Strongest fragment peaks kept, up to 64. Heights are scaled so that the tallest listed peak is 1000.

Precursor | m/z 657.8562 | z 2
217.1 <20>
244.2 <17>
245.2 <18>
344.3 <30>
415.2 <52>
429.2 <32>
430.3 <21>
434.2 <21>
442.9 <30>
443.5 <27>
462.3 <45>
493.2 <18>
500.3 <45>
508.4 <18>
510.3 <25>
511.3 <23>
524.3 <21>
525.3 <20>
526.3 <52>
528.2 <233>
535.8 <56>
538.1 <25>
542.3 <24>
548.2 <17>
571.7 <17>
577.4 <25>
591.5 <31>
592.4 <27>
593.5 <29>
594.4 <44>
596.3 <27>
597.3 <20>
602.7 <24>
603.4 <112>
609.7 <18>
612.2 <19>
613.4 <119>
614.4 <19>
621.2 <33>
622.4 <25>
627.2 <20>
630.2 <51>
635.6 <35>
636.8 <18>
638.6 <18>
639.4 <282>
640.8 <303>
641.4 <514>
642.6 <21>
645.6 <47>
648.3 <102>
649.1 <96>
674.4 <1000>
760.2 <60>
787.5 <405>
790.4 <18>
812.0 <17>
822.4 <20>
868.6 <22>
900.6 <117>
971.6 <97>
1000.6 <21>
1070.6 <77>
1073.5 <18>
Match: MIVALLPDTGER [99%]
Molecular formula: C57H99N15O18S
Theoretical neutral mass: 1313.7013 Da
Matched intensity: 59%
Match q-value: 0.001
Neutral mass: 1313.698 Da
Explained peaks: b2 (245.2), b4 (415.2), y4 (462.3), a5 (500.3), b5-H2O (510.3), b5 (528.2), y10++ (535.8), y5 (577.4), a6 (613.4), b6 (641.4), b6 iso1 (642.6), y6 (674.4), y7 (787.5), y8 (900.6), y9 (971.6), y10 (1070.6)

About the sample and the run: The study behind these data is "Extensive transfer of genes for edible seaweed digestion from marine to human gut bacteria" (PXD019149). Organism(s): Bacteroides thetaiotaomicron. Experimental condition: strain: 3731. The digestion used trypsin. Recorded on LTQ Orbitrap Classic. Fragment m/z values are accurate only to about 0.5.